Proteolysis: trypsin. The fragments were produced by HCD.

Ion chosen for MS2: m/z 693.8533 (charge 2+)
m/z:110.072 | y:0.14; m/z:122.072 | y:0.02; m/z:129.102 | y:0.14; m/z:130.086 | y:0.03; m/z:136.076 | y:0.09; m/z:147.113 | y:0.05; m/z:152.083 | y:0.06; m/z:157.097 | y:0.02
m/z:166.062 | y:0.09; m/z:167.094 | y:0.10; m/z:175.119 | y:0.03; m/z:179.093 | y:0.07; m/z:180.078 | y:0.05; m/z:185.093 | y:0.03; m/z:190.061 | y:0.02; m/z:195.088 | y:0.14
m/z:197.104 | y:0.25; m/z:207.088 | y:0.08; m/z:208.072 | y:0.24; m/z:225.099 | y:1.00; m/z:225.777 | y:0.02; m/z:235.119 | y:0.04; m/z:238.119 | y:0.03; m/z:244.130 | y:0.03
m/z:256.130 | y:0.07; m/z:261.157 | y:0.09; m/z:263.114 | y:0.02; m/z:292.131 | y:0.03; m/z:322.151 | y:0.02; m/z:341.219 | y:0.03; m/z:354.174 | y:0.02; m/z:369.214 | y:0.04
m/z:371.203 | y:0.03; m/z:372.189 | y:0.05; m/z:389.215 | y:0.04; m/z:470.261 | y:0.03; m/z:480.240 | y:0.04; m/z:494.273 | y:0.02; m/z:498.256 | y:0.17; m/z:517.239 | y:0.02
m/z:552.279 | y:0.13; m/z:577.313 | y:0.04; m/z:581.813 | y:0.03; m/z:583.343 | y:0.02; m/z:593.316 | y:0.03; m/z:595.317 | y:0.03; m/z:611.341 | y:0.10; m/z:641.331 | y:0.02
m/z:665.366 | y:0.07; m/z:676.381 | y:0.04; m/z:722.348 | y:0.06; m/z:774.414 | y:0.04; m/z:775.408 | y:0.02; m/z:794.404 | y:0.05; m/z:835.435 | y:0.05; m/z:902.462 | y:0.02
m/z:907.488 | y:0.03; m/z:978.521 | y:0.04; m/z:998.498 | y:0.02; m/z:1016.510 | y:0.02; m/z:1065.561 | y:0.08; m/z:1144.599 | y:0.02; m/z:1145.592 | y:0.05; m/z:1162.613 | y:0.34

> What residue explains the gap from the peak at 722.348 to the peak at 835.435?
They sit 113.087 apart, and that matches leucine or isoleucine (L/I) (residue mass 113.084).

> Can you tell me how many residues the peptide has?
The peptide has 12 residues.

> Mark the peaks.
immonium H = 110.072; y_1-18 = 129.102; y_1-17 = 130.086; immonium Y = 136.076; y_1 = 147.113; internal PS-28 = 157.097; internal PS = 185.093; a_2 = 197.104; b_2-18 = 207.088; b_2 = 225.099; internal HP = 235.119; internal PSA-18 = 238.119; y_2-17 = 244.130; internal PSA = 256.130; y_2 = 261.157; internal YQ = 292.131; b_3 = 322.151; internal PSAL = 369.214; y_3-18 = 371.203; y_3-17 = 372.189; y_3 = 389.215; internal PSALE = 498.256; y_4 = 552.279; y_10(2+) = 581.813; internal PSALEI = 611.341; y_11-18(2+) = 641.331; y_5 = 665.366; b_7 = 722.348; y_6 = 794.404; b_8 = 835.435; y_7 = 907.488; y_8 = 978.521; b_9 = 998.498; y_9 = 1065.561; y_10-18 = 1144.599; y_10-17 = 1145.592; y_10 = 1162.613

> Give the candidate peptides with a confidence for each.
SHPSALEIYQNK
Chance of being right: 0.99
Other contenders: none found

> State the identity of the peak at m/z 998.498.
That's b_9 at m/z 998.498, in other words the first 9 residues (SHPSALEIY), charge 1+.

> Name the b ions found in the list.
b2, b3, b7, b8 and b9.

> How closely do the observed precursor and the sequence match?
The error is -1.4 ppm relative to the theoretical m/z of 693.8542.